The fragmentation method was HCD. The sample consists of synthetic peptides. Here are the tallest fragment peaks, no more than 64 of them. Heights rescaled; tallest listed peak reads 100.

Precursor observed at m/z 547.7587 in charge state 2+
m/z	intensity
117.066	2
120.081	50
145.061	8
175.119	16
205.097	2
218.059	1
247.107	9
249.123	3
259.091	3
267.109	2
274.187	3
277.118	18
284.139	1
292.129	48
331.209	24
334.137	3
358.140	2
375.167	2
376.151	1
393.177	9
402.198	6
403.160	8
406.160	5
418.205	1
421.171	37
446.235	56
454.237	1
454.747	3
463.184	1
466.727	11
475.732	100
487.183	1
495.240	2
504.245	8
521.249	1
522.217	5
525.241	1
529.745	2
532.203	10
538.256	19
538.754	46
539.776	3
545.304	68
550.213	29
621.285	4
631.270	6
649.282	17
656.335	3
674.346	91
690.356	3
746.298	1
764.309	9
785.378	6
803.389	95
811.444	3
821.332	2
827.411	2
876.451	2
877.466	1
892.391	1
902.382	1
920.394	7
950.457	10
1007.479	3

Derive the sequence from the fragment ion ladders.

The precursor's neutral mass is 1093.503 Da, given m/z 547.7587 and charge 2+.

y series read C-terminus first; origin at water plus a proton (19.018):
y1 175.119: +156.101 = R
y2 274.187: +99.068 = V
y3 331.209: +57.022 = G
y4 446.235: +115.026 = D
y5 545.304: +99.069 = V
y6 674.346: +129.042 = E
y7 803.389: +129.043 = E
y8 950.457: +147.068 = F
y9 1007.479: +57.022 = G
Gap from the last y ion to MH+: 87.03 = S

Take a proton (1.007) as the start and read the b series from the N-terminus:
b2 145.061: +144.054 = a gap that could be G + S
b3 292.129: +147.068 = F
b4 421.171: +129.042 = E
b5 550.213: +129.042 = E
b6 649.282: +99.069 = V
b7 764.309: +115.027 = D
b8 821.332: +57.023 = G
b9 920.394: +99.062 = V
MH+ - H2O - last b ion: 156.11 = R

Peptide matched to the spectrum: SGFEEVDGVR, computed mass 1093.504 Da.

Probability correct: 99%
Identified fragments: 117.07 is a2; 120.08 is Imm-F; 145.06 is b2; 175.12 is y1; 205.10 is int(GF); 249.12 is int(FE-CO); 259.09 is int(EE); 274.19 is y2; 277.12 is int(FE); 292.13 is b3; 331.21 is y3; 334.14 is int(GFE); 393.18 is a4; 402.20 is y7^2; 403.16 is b4-H2O; 406.16 is int(FEE); 421.17 is b4; 446.24 is y4; 463.18 is int(GFEE); 466.73 is y8-H2O^2; 475.73 is y8^2; 495.24 is y9-H2O^2; 504.25 is y9^2; 522.22 is a5; 532.20 is b5-H2O; 538.75 is precursor-H2O^2; 545.30 is y5; 550.21 is b5; 621.29 is a6; 631.27 is b6-H2O; 649.28 is b6; 656.34 is y6-H2O; 674.35 is y6; 746.30 is b7-H2O; 764.31 is b7; 785.38 is y7-H2O; 803.39 is y7; 821.33 is b8; 902.38 is b9-H2O; 920.39 is b9; 950.46 is y8; 1007.48 is y9